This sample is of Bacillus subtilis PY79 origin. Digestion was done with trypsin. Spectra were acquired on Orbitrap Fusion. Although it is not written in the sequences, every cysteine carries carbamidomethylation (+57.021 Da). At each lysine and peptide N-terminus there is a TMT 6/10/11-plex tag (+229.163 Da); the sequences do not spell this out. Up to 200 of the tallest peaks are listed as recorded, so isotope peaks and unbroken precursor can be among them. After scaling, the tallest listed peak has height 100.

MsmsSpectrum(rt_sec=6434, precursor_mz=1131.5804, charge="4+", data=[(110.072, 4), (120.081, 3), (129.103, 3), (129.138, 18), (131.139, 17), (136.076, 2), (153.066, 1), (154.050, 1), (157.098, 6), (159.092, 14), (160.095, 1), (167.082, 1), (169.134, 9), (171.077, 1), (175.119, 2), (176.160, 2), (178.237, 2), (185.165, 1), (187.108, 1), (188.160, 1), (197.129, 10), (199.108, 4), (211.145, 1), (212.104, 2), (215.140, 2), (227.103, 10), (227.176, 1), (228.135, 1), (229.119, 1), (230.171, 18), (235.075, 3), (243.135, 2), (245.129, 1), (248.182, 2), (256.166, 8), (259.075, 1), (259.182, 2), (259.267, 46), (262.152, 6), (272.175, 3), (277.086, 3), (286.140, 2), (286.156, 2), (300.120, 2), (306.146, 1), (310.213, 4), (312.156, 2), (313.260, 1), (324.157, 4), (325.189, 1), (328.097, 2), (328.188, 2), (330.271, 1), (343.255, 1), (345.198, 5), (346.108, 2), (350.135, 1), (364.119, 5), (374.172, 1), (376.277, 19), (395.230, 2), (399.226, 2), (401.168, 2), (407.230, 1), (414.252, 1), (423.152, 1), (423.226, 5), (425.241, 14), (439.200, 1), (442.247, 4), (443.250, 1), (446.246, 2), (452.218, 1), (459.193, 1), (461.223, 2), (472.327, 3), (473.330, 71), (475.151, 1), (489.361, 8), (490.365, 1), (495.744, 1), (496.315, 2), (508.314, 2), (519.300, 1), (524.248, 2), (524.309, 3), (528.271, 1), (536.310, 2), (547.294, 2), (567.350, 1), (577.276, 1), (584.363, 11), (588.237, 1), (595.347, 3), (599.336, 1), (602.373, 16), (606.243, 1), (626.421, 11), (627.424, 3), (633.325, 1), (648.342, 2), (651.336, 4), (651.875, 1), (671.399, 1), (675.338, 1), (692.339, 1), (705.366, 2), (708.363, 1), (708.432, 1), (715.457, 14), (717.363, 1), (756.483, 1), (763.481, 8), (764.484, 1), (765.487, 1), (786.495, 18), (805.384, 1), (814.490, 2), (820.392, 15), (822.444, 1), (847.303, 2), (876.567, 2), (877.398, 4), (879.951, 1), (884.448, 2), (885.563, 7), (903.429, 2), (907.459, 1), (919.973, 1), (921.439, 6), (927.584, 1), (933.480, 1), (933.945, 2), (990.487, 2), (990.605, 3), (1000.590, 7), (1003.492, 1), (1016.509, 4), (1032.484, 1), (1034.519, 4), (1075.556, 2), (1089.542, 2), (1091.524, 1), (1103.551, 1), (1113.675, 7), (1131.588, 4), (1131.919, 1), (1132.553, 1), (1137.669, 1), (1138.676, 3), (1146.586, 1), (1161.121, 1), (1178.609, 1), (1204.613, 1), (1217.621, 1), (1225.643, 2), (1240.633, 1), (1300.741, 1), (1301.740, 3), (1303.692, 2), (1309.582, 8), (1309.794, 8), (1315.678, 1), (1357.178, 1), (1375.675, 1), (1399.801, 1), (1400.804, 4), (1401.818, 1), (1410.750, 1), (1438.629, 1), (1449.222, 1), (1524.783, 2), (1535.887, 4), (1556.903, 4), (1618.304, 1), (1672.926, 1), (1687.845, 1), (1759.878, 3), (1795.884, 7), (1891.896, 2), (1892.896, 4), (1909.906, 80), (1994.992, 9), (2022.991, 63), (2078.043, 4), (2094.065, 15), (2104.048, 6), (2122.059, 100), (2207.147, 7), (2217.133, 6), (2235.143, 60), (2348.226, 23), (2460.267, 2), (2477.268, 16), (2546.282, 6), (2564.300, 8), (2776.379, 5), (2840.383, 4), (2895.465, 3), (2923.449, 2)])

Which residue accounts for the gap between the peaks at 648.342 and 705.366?
It works out to 57.024, which fits glycine (G) (residue mass 57.021).

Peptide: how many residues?
The peptide has 34 residues.

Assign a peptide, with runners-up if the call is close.
1) DTTTGDTLCDEKDLVILESM(+15.99)EFPEPVIDVAIEPK - good, 90%

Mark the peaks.
mz,ion
120.081,imm F
129.138,reporter
131.139,reporter
230.171,intact tag
286.140,DVA internal
306.146,PEP-H2O internal
310.213,PVI internal
324.157,PEP internal
328.188,DLV internal
345.198,b1
346.108,ESM(+15.99)-H2O internal
364.119,ESM(+15.99) internal
374.172,EFP internal
376.277,y1
399.226,IDVA internal
423.226,PEPV internal
425.241,PVID internal
443.250,ILES internal
446.246,b2
473.330,y2
519.300,a3
524.309,PVIDV internal
536.310,PEPVI internal
547.294,b3
584.363,y3-H2O
595.347,PVIDVA internal
602.373,y3
648.342,b4
651.336,PEPVID internal
705.366,b5
715.457,y4
717.363,DEKD internal
786.495,y5
820.392,b6
885.563,y6
903.429,b7-H2O
921.439,b7
1000.590,y7
1003.492,b14-H2O++
1016.509,b8-H2O
1034.519,b8
1113.675,y8
1131.588,precursor++++
1309.582,b10
1309.794,y10
1438.629,b11
1535.887,y12
1795.884,b12
1892.896,b13-H2O
2460.267,b18-H2O

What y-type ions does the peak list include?
y1, y2, y3, y4, y5, y6, y7, y8, y10 and y12.